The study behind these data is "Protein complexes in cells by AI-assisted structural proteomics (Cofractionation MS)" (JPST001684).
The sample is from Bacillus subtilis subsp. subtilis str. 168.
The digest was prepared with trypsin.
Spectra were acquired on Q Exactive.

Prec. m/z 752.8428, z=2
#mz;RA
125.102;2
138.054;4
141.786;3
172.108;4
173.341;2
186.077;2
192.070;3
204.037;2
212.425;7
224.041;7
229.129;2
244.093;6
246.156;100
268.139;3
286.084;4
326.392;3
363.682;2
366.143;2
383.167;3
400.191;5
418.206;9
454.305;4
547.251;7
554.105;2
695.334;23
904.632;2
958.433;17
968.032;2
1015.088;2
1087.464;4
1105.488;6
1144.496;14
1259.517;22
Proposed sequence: DQRFPNAEEGDGR[Methyl] (fairly high, 90%)
PTMs: methylation on R13
Chemical formula: C61H93N21O24
Error: +0.5 ppm
Bonds covered: 7 of 12
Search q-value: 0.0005
Species: Bacillus subtilis
Neutral mass: 1503.671 Da
Peak labels:
172.108  y(1)-NH3
229.129  y(2)-NH3
244.093  b(2)
246.156  y(2)
383.167  b(3)-NH3
400.191  b(3)
418.206  y(4)
547.251  y(5)
695.334  y(12)^2+
958.433  b(8)
1087.464  b(9)
1105.488  y(10)
1144.496  b(10)
1259.517  b(11)